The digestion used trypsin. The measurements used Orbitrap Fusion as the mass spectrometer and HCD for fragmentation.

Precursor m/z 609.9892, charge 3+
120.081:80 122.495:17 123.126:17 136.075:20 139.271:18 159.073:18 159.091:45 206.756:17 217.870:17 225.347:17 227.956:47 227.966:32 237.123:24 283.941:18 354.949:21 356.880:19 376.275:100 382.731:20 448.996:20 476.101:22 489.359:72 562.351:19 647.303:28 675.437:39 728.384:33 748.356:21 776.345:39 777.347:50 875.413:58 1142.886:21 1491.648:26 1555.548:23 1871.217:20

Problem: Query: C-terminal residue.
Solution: Lysine, i.e. K.

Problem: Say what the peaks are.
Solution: 376.275 [y1 +K(+229.16)]; 489.359 [y2 +I]; 675.437 [y3 +W]; 647.303 [b3 +(+229.16)-QC(+57.02)E]; 776.345 [b4 +E]; 875.413 [b5 +V]; 120.081 [imm(F)]; 159.091 [imm(W)]

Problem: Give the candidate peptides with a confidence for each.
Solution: (+229.16)-QC(+57.02)EEVMFWIK(+229.16)
Conf.: almost certain

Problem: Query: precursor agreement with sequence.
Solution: The calculated value is m/z 609.9894, and the resulting error is -0.4 ppm.

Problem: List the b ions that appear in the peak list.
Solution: b3, b4 and b5.